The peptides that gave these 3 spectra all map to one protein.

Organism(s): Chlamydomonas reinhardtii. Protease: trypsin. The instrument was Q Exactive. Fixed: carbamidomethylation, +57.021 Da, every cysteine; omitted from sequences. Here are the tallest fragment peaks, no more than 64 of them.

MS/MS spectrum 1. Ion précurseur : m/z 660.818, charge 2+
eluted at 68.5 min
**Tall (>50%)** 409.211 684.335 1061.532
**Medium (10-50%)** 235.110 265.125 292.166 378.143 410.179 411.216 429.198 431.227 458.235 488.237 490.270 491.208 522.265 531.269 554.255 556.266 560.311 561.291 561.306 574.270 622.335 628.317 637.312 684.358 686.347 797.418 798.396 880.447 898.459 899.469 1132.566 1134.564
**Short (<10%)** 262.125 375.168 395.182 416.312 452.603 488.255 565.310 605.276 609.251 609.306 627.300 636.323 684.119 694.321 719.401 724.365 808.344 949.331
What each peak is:
  409.211 y3 +FDK
  684.335 y6 +GAF
  797.418 y7 +L
  898.459 y8 +T
  1061.532 y9 +Y
  531.269 y9 2+
  1132.566 y10 +A
  694.321 b7
  609.306 y5-H2O
  880.447 y8-H2O
  522.265 y9-H2O 2+
Matches:
1) GMAYTLGAFFDK, probability 0.99

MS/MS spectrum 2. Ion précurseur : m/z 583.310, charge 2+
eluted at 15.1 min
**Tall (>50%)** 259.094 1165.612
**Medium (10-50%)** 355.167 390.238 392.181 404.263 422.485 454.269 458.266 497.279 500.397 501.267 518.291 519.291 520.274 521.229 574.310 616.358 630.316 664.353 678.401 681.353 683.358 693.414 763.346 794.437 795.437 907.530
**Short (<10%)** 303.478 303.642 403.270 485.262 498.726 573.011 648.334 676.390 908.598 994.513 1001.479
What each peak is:
  403.270 y3 +KQK
  518.291 y4 +D
  681.353 y5 +Y
  794.437 y6 +L
  907.530 y7 +L
  454.269 y7 2+
  259.094 b2 +EE
  485.262 b4 +LL
  648.334 b5 +Y
  763.346 b6 +D
  501.267 y4-NH3
  630.316 b5-H2O
  1001.479 b8-H2O
  574.310 prec-H2O 2+
  1165.612 prec
  390.238 int(LLY)
  392.181 int(LYD)
Matches:
1) EELLYDKQK, probability 0.99

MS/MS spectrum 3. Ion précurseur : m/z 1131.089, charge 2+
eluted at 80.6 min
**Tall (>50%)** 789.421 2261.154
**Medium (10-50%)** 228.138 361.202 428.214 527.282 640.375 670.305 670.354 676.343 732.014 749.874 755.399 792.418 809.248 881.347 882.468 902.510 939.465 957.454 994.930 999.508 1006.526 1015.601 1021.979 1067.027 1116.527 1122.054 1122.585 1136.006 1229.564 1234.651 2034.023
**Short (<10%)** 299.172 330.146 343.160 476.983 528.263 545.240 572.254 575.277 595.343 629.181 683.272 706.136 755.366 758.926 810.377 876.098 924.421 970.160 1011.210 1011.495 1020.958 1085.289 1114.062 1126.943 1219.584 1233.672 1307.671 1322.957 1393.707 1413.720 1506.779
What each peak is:
  361.202 y2 +WR
  676.343 y5 +TDV
  789.421 y6 +L
  902.510 y7 +L
  1015.601 y8 +L
  1233.672 y10 +SM
  1506.779 y13 +DSA
  2034.023 y18
  228.138 b2 +NL
  299.172 b3 +A
  428.214 b4 +E
  527.282 b5 +V
  640.375 b6 +L
  755.399 b7 +D
  957.454 b9 +DS
  1122.054 prec-H2O 2+
  1122.585 prec-NH3 2+
  2261.154 prec
Matches:
1) NLAEVLDDSASMLLLTDVWR, probability 0.99

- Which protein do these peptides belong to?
  NADH:ubiquinone oxidoreductase subunit 8 (CHLRE_12g496750v5, Q6V9B1).

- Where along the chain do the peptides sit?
  NLAEVLDDSASMLLLTDVWR (68-87), GMAYTLGAFFDK (88-99), EELLYDKQK (200-208).

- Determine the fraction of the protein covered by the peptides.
  Residue count: 41 covered of 231 total (18%).